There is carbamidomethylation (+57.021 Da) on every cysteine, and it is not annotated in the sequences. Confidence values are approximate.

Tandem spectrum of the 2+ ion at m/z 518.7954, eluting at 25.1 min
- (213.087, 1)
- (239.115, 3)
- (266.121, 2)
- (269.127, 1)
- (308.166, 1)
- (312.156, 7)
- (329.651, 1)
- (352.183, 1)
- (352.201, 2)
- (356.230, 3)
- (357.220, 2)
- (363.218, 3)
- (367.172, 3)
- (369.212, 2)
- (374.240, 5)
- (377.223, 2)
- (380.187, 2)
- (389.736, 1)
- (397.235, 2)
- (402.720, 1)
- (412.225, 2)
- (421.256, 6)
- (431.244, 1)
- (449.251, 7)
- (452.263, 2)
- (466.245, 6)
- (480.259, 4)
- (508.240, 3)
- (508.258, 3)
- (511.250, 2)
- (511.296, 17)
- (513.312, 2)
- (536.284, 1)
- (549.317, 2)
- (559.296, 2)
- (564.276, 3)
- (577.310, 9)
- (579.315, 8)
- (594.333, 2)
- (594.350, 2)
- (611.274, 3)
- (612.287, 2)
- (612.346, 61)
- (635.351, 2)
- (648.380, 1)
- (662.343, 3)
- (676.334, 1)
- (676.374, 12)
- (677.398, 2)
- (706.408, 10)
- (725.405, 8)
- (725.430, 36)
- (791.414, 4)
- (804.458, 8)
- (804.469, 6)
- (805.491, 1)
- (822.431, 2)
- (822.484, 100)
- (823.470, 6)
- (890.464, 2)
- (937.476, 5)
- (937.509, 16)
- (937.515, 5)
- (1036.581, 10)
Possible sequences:
  VDPLTHQVK (99%)
Mods: none | Calculated mass: 1035.5713 Da | Precursor mass error: +4.8 ppm | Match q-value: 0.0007 | Termini: one end was not made by the enzyme | Order not shown by the fragments: none
Peak identities:
- (213.087, 1) int(DP)
- (239.115, 3) int(TH)
- (266.121, 2) unknown
- (269.127, 1) unknown
- (308.166, 1) unknown
- (312.156, 7) b3
- (329.651, 1) unknown
- (352.183, 1) unknown
- (352.201, 2) int(LTH)
- (356.230, 3) y3-H2O
- (357.220, 2) unknown
- (363.218, 3) y6++
- (367.172, 3) int(THQ)
- (369.212, 2) unknown
- (374.240, 5) y3
- (377.223, 2) unknown
- (380.187, 2) unknown
- (389.736, 1) unknown
- (397.235, 2) unknown
- (402.720, 1) unknown
- (412.225, 2) unknown
- (421.256, 6) unknown
- (431.244, 1) unknown
- (449.251, 7) int(PLTH)
- (452.263, 2) unknown
- (466.245, 6) unknown
- (480.259, 4) int(LTHQ)
- (508.240, 3) unknown
- (508.258, 3) unknown
- (511.250, 2) unknown
- (511.296, 17) y4
- (513.312, 2) unknown
- (536.284, 1) unknown
- (549.317, 2) unknown
- (559.296, 2) unknown
- (564.276, 3) unknown
- (577.310, 9) int(PLTHQ)
- (579.315, 8) unknown
- (594.333, 2) y5-H2O
- (594.350, 2) unknown
- (611.274, 3) unknown
- (612.287, 2) unknown
- (612.346, 61) y5
- (635.351, 2) unknown
- (648.380, 1) unknown
- (662.343, 3) unknown
- (676.334, 1) unknown
- (676.374, 12) int(PLTHQV)
- (677.398, 2) unknown
- (706.408, 10) unknown
- (725.405, 8) unknown
- (725.430, 36) y6
- (791.414, 4) b7
- (804.458, 8) unknown
- (804.469, 6) y7-H2O
- (805.491, 1) unknown
- (822.431, 2) unknown
- (822.484, 100) y7
- (823.470, 6) unknown
- (890.464, 2) b8
- (937.476, 5) unknown
- (937.509, 16) y8
- (937.515, 5) unknown
- (1036.581, 10) parent

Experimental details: This one is from Arabidopsis thaliana. The protease used was chymotrypsin.